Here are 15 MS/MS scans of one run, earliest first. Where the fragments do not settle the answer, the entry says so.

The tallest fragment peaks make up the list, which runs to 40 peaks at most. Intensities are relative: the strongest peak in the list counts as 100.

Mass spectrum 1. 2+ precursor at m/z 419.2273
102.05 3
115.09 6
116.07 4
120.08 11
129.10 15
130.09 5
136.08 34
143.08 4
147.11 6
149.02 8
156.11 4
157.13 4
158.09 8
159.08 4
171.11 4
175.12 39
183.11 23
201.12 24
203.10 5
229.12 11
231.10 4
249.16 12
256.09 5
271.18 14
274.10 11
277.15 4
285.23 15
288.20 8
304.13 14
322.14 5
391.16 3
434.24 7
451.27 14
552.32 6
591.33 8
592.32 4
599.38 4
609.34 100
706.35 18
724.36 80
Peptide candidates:
1) LDGTYIR - 0.99
What each peak is:
102.05 3 n/a
115.09 6 n/a
116.07 4 n/a
120.08 11 n/a
129.10 15 n/a
130.09 5 n/a
136.08 34 immonium Y
143.08 4 n/a
147.11 6 n/a
149.02 8 n/a
156.11 4 n/a
157.13 4 n/a
158.09 8 y1-NH3
159.08 4 int. GT
171.11 4 n/a
175.12 39 y1
183.11 23 n/a
201.12 24 a2
203.10 5 n/a
229.12 11 b2
231.10 4 n/a
249.16 12 int. YI-CO
256.09 5 int. DGT-H2O
271.18 14 y2-NH3
274.10 11 int. DGT
277.15 4 int. YI
285.23 15 n/a
288.20 8 y2
304.13 14 int. GTY-H2O
322.14 5 int. GTY
391.16 3 n/a
434.24 7 y3-NH3
451.27 14 y3
552.32 6 y4
591.33 8 y5-H2O
592.32 4 n/a
599.38 4 n/a
609.34 100 y5
706.35 18 y6-H2O
724.36 80 y6

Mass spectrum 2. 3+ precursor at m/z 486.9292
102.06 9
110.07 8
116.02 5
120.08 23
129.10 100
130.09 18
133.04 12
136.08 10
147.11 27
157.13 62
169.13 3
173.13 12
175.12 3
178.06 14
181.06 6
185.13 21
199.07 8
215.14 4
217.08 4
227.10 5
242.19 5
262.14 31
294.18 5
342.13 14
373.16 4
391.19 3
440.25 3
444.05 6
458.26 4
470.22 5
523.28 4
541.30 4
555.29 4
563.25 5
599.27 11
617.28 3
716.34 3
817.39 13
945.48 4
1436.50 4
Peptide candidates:
1) ALESLKTVEPEDK - 0.99
What each peak is:
102.06 9 immonium E
110.07 8 n/a
116.02 5 n/a
120.08 23 n/a
129.10 100 y1-H2O
130.09 18 y1-NH3
133.04 12 n/a
136.08 10 n/a
147.11 27 y1
157.13 62 a2
169.13 3 n/a
173.13 12 n/a
175.12 3 n/a
178.06 14 n/a
181.06 6 n/a
185.13 21 b2
199.07 8 int. ES-H2O
215.14 4 n/a
217.08 4 int. ES
227.10 5 int. EP
242.19 5 int. LK
262.14 31 y2
294.18 5 n/a
342.13 14 int. PED
373.16 4 n/a
391.19 3 n/a
440.25 3 n/a
444.05 6 n/a
458.26 4 n/a
470.22 5 y4-H2O
523.28 4 n/a
541.30 4 n/a
555.29 4 n/a
563.25 5 n/a
599.27 11 y5-H2O
617.28 3 y5
716.34 3 y6
817.39 13 y7
945.48 4 y8
1436.50 4 n/a

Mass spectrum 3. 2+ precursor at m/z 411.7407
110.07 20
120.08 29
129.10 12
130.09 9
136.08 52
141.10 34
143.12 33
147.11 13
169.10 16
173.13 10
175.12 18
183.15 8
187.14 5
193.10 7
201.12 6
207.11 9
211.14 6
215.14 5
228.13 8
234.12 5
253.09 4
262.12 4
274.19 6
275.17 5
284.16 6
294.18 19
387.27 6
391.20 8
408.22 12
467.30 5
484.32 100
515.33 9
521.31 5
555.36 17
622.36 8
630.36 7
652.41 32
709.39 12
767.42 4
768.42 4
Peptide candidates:
1) LSTLNFK - 0.99
What each peak is:
110.07 20 n/a
120.08 29 immonium F
129.10 12 y1-H2O
130.09 9 y1-NH3
136.08 52 n/a
141.10 34 n/a
143.12 33 n/a
147.11 13 y1
169.10 16 n/a
173.13 10 a2
175.12 18 n/a
183.15 8 n/a
187.14 5 n/a
193.10 7 n/a
201.12 6 b2
207.11 9 n/a
211.14 6 n/a
215.14 5 n/a
228.13 8 n/a
234.12 5 n/a
253.09 4 n/a
262.12 4 n/a
274.19 6 n/a
275.17 5 n/a
284.16 6 b3-H2O
294.18 19 y2
387.27 6 n/a
391.20 8 y3-NH3
408.22 12 y3
467.30 5 n/a
484.32 100 n/a
515.33 9 n/a
521.31 5 y4
555.36 17 n/a
622.36 8 y5
630.36 7 n/a
652.41 32 n/a
709.39 12 y6
767.42 4 n/a
768.42 4 n/a

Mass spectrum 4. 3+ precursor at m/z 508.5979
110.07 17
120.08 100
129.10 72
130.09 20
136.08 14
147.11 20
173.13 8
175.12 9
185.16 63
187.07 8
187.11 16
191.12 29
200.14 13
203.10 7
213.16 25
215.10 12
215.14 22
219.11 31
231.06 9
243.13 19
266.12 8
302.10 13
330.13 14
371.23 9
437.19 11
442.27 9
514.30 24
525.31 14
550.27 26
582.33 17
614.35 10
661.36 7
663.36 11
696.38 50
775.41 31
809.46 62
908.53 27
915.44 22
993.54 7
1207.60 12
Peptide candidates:
1) FAVPDKESADAFVK - 0.60
What each peak is:
110.07 17 n/a
120.08 100 immonium F
129.10 72 y1-H2O
130.09 20 y1-NH3
136.08 14 n/a
147.11 20 y1
173.13 8 n/a
175.12 9 n/a
185.16 63 n/a
187.07 8 n/a
187.11 16 n/a
191.12 29 a2
200.14 13 n/a
203.10 7 n/a
213.16 25 n/a
215.10 12 n/a
215.14 22 n/a
219.11 31 b2
231.06 9 n/a
243.13 19 n/a
266.12 8 n/a
302.10 13 n/a
330.13 14 n/a
371.23 9 n/a
437.19 11 n/a
442.27 9 n/a
514.30 24 n/a
525.31 14 n/a
550.27 26 n/a
582.33 17 n/a
614.35 10 n/a
661.36 7 n/a
663.36 11 n/a
696.38 50 n/a
775.41 31 n/a
809.46 62 n/a
908.53 27 n/a
915.44 22 n/a
993.54 7 n/a
1207.60 12 n/a
Probably mixed in: AKIETAADDVLVINGHQIK, charge 4, m/z 509.54; its peaks: b2 200.14, b4 442.27, y4 525.31, y5 582.33, b6 614.35, y6 696.38, y7 809.46, y8 908.53, b9 915.44

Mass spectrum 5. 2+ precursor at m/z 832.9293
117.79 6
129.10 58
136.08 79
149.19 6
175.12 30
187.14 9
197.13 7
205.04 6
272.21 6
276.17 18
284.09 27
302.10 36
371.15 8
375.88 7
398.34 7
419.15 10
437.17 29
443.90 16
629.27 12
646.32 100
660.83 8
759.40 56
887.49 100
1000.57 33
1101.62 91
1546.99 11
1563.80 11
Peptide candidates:
1) EGDYVTIKLPSGETR - 0.99
What each peak is:
117.79 6 n/a
129.10 58 n/a
136.08 79 immonium Y
149.19 6 n/a
175.12 30 y1
187.14 9 n/a
197.13 7 n/a
205.04 6 n/a
272.21 6 n/a
276.17 18 y2
284.09 27 b3-H2O
302.10 36 b3
371.15 8 n/a
375.88 7 n/a
398.34 7 n/a
419.15 10 n/a
437.17 29 n/a
443.90 16 n/a
629.27 12 n/a
646.32 100 y6
660.83 8 n/a
759.40 56 y7
887.49 100 y8
1000.57 33 y9
1101.62 91 y10
1546.99 11 n/a
1563.80 11 n/a

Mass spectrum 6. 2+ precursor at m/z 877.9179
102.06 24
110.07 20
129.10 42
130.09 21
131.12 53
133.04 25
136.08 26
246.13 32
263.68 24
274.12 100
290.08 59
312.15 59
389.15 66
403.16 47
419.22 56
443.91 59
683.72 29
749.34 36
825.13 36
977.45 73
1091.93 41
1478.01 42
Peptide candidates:
1) LC(cam)EVYIVEGDSAGGSAK - 0.80
2) IC(cam)EVYIVEGDSAGGSAK - 0.10
I/L variants: identical fragment masses.
What each peak is (first sequence):
102.06 24 immonium E
110.07 20 n/a
129.10 42 y1-H2O
130.09 21 y1-NH3
131.12 53 n/a
133.04 25 immonium C(cam)
136.08 26 immonium Y
246.13 32 a2
263.68 24 n/a
274.12 100 b2
290.08 59 int. C(cam)E
312.15 59 n/a
389.15 66 int. C(cam)EV
403.16 47 b3
419.22 56 y5
443.91 59 n/a
683.72 29 n/a
749.34 36 y9
825.13 36 n/a
977.45 73 y11
1091.93 41 n/a
1478.01 42 n/a

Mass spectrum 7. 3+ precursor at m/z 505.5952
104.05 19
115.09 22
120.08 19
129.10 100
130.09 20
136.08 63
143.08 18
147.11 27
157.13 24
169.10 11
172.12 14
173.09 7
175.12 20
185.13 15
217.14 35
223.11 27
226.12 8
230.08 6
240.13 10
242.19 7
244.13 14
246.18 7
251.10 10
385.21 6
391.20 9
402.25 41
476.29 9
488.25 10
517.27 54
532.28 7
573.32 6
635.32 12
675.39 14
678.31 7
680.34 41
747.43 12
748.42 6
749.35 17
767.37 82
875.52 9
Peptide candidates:
1) MIKDFISYDNIR - 0.99
What each peak is:
104.05 19 immonium M
115.09 22 n/a
120.08 19 immonium F
129.10 100 n/a
130.09 20 n/a
136.08 63 immonium Y
143.08 18 n/a
147.11 27 n/a
157.13 24 n/a
169.10 11 n/a
172.12 14 n/a
173.09 7 n/a
175.12 20 y1
185.13 15 n/a
217.14 35 a2
223.11 27 int. SY-CO
226.12 8 n/a
230.08 6 int. DN
240.13 10 n/a
242.19 7 int. IK
244.13 14 int. KD
246.18 7 n/a
251.10 10 int. SY
385.21 6 n/a
391.20 9 int. KDF
402.25 41 y3
476.29 9 n/a
488.25 10 b4
517.27 54 y4
532.28 7 n/a
573.32 6 n/a
635.32 12 b5
675.39 14 n/a
678.31 7 n/a
680.34 41 y5
747.43 12 n/a
748.42 6 n/a
749.35 17 y6-H2O
767.37 82 y6
875.52 9 n/a

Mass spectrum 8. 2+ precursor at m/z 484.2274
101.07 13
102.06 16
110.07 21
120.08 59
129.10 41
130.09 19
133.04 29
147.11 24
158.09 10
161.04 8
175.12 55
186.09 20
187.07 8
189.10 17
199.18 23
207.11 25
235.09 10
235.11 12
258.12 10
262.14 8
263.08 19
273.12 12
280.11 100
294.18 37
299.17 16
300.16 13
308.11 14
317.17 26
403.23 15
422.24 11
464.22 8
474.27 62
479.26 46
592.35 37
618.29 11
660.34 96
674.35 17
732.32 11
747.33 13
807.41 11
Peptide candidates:
1) C(cam)FWALDR - 0.99
What each peak is:
101.07 13 n/a
102.06 16 n/a
110.07 21 n/a
120.08 59 immonium F
129.10 41 n/a
130.09 19 n/a
133.04 29 a1
147.11 24 n/a
158.09 10 y1-NH3
161.04 8 n/a
175.12 55 y1
186.09 20 n/a
187.07 8 n/a
189.10 17 n/a
199.18 23 n/a
207.11 25 n/a
235.09 10 n/a
235.11 12 n/a
258.12 10 int. WA
262.14 8 n/a
263.08 19 n/a
273.12 12 y2-NH3
280.11 100 a2
294.18 37 n/a
299.17 16 n/a
300.16 13 int. ALD
308.11 14 b2
317.17 26 n/a
403.23 15 y3
422.24 11 n/a
464.22 8 n/a
474.27 62 y4
479.26 46 n/a
592.35 37 n/a
618.29 11 n/a
660.34 96 y5
674.35 17 n/a
732.32 11 n/a
747.33 13 n/a
807.41 11 y6
Probably mixed in: M(ox)DKINELLGQFK, charge 3, m/z 484.59; its peaks: y1 147.11, y2 294.18, y3 422.24, y4 479.26, y5 592.35, b5 618.29, b6 747.33

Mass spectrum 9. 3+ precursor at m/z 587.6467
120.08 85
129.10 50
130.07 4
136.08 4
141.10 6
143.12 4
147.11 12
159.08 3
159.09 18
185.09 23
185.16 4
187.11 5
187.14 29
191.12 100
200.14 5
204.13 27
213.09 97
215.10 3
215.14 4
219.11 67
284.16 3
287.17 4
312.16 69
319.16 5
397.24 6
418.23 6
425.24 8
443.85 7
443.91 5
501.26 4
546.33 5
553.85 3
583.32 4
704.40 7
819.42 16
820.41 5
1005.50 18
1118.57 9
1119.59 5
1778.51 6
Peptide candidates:
1) AFIPDVLWDSAKVDGK - 0.99
What each peak is:
120.08 85 immonium F
129.10 50 y1-H2O
130.07 4 n/a
136.08 4 n/a
141.10 6 n/a
143.12 4 n/a
147.11 12 y1
159.08 3 int. SA
159.09 18 immonium W
185.09 23 int. PD-CO
185.16 4 n/a
187.11 5 y2-NH3
187.14 29 n/a
191.12 100 a2
200.14 5 int. AK
204.13 27 y2
213.09 97 int. PD
215.10 3 int. DV
215.14 4 n/a
219.11 67 b2
284.16 3 n/a
287.17 4 int. SAK
312.16 69 int. PDV
319.16 5 y3
397.24 6 n/a
418.23 6 y4
425.24 8 int. IPDV
443.85 7 n/a
443.91 5 n/a
501.26 4 n/a
546.33 5 y5
553.85 3 n/a
583.32 4 n/a
704.40 7 y7
819.42 16 y8
820.41 5 n/a
1005.50 18 y9
1118.57 9 n/a
1119.59 5 n/a
1778.51 6 n/a

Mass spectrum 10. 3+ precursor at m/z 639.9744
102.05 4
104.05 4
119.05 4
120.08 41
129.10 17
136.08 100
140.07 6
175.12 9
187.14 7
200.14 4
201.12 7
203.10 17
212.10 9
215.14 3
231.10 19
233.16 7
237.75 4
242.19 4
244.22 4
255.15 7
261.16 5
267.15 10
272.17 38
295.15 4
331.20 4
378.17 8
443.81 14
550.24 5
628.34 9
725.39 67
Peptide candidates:
1) TEFFLYDNYPNLEPR - 0.90
What each peak is:
102.05 4 immonium E
104.05 4 n/a
119.05 4 n/a
120.08 41 immonium F
129.10 17 n/a
136.08 100 immonium Y
140.07 6 n/a
175.12 9 y1
187.14 7 n/a
200.14 4 n/a
201.12 7 n/a
203.10 17 a2
212.10 9 int. PN
215.14 3 n/a
231.10 19 b2
233.16 7 int. FL-CO
237.75 4 n/a
242.19 4 n/a
244.22 4 n/a
255.15 7 y2-NH3
261.16 5 int. FL
267.15 10 int. FF-CO
272.17 38 y2
295.15 4 int. FF
331.20 4 n/a
378.17 8 b3
443.81 14 n/a
550.24 5 n/a
628.34 9 y5
725.39 67 y6

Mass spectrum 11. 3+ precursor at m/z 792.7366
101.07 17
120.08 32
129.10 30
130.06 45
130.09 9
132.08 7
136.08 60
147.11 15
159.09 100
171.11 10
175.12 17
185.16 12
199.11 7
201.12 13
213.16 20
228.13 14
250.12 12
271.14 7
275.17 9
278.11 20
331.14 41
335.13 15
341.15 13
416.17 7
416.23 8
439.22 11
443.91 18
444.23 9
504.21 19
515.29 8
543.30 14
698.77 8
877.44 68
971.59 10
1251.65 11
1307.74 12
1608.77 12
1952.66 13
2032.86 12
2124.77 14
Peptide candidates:
1) LVC(cam)GLLVDSWQIDPENYVQK - 0.90
What each peak is:
101.07 17 immonium Q
120.08 32 n/a
129.10 30 y1-H2O
130.06 45 n/a
130.09 9 y1-NH3
132.08 7 n/a
136.08 60 immonium Y
147.11 15 y1
159.09 100 immonium W
171.11 10 int. GL
175.12 17 n/a
185.16 12 a2
199.11 7 n/a
201.12 13 n/a
213.16 20 b2
228.13 14 int. VQ
250.12 12 int. NY-CO
271.14 7 n/a
275.17 9 y2
278.11 20 int. NY
331.14 41 int. C(cam)GL
335.13 15 n/a
341.15 13 int. PEN
416.17 7 n/a
416.23 8 n/a
439.22 11 y7 2+
443.91 18 n/a
444.23 9 int. C(cam)GLL
504.21 19 int. PENY
515.29 8 n/a
543.30 14 n/a
698.77 8 n/a
877.44 68 y7
971.59 10 n/a
1251.65 11 n/a
1307.74 12 n/a
1608.77 12 n/a
1952.66 13 n/a
2032.86 12 n/a
2124.77 14 n/a

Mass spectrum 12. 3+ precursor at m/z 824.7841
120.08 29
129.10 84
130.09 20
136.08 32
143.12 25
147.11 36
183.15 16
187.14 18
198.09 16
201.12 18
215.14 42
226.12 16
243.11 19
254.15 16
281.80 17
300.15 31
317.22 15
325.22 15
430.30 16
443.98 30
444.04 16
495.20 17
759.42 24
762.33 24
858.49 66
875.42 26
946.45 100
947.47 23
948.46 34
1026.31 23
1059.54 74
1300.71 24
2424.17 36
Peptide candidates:
1) KEM(ox)LEDIAILTGGQVVAEELGIK - 0.90
What each peak is:
120.08 29 n/a
129.10 84 y1-H2O
130.09 20 y1-NH3
136.08 32 n/a
143.12 25 n/a
147.11 36 y1
183.15 16 n/a
187.14 18 int. LT-CO
198.09 16 n/a
201.12 18 n/a
215.14 42 int. LT
226.12 16 n/a
243.11 19 int. GGQ
254.15 16 n/a
281.80 17 n/a
300.15 31 int. DIA
317.22 15 y3
325.22 15 n/a
430.30 16 y4
443.98 30 n/a
444.04 16 n/a
495.20 17 n/a
759.42 24 y7
762.33 24 b6
858.49 66 y8
875.42 26 b7
946.45 100 b8
947.47 23 n/a
948.46 34 n/a
1026.31 23 n/a
1059.54 74 b9
1300.71 24 y13
2424.17 36 n/a

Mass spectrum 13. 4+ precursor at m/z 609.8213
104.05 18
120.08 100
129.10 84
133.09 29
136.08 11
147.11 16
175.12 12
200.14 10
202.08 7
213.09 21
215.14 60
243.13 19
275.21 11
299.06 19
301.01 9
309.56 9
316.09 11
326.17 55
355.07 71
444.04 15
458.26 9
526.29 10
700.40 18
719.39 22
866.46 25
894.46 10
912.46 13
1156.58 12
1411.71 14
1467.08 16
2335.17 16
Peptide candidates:
1) IETDKIPDIIMDSVFSDLEKK - 0.90
What each peak is:
104.05 18 immonium M
120.08 100 immonium F
129.10 84 y1-H2O
133.09 29 n/a
136.08 11 n/a
147.11 16 y1
175.12 12 n/a
200.14 10 n/a
202.08 7 n/a
213.09 21 int. PD
215.14 60 a2
243.13 19 b2
275.21 11 y2
299.06 19 n/a
301.01 9 n/a
309.56 9 n/a
316.09 11 n/a
326.17 55 b3-H2O
355.07 71 n/a
444.04 15 n/a
458.26 9 int. TDKI
526.29 10 n/a
700.40 18 b6
719.39 22 y6
866.46 25 y7
894.46 10 b8-H2O
912.46 13 b8
1156.58 12 n/a
1411.71 14 y12
1467.08 16 n/a
2335.17 16 n/a

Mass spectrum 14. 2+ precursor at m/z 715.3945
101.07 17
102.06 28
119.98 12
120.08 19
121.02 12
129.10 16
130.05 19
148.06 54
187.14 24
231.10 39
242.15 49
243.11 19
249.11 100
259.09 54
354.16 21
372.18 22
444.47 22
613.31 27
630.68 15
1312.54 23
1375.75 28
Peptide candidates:
1) EEILQILQTITE - 0.90
What each peak is:
101.07 17 immonium Q
102.06 28 a1
119.98 12 n/a
120.08 19 n/a
121.02 12 n/a
129.10 16 n/a
130.05 19 y1-H2O
148.06 54 y1
187.14 24 n/a
231.10 39 a2
242.15 49 int. LQ
243.11 19 n/a
249.11 100 y2
259.09 54 b2
354.16 21 b3-H2O
372.18 22 b3
444.47 22 n/a
613.31 27 b5
630.68 15 n/a
1312.54 23 n/a
1375.75 28 n/a

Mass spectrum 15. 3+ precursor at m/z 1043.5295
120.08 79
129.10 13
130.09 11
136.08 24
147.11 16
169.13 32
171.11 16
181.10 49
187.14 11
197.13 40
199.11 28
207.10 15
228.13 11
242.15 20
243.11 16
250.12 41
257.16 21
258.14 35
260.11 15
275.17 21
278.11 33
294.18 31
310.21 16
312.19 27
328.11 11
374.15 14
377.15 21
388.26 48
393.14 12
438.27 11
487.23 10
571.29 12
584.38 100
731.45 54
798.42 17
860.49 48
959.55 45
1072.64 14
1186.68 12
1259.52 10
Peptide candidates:
1) NYDETLNDFFLPTIMQNLVEFPVLQK - 0.90
What each peak is:
120.08 79 immonium F
129.10 13 y1-H2O
130.09 11 y1-NH3
136.08 24 immonium Y
147.11 16 y1
169.13 32 int. PV-CO
171.11 16 int. PT-CO
181.10 49 int. PT-H2O
187.14 11 n/a
197.13 40 int. PV
199.11 28 int. PT
207.10 15 n/a
228.13 11 int. LN
242.15 20 int. LQ
243.11 16 int. QN
250.12 41 a2
257.16 21 y2-H2O
258.14 35 y2-NH3
260.11 15 b2-H2O
275.17 21 y2
278.11 33 b2
294.18 31 int. LPT-H2O
310.21 16 int. PVL
312.19 27 int. LPT
328.11 11 n/a
374.15 14 int. MQN
377.15 21 int. NDF
388.26 48 y3
393.14 12 b3
438.27 11 int. PVLQ
487.23 10 int. IMQN
571.29 12 int. PTIMQ
584.38 100 y5
731.45 54 y6
798.42 17 n/a
860.49 48 y7
959.55 45 y8
1072.64 14 y9
1186.68 12 y10
1259.52 10 b10

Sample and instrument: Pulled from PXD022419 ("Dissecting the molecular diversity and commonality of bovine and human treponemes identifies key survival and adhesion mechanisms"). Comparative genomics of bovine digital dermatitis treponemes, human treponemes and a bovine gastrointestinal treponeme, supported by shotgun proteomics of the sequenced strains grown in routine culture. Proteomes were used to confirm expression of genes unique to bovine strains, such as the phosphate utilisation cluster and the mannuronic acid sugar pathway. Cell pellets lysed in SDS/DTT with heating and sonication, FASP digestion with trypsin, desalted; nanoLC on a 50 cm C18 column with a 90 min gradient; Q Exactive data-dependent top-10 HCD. Conditions of this sample: material: cell pellet. The proteins were cleaved with trypsin. Spectra from Q Exactive.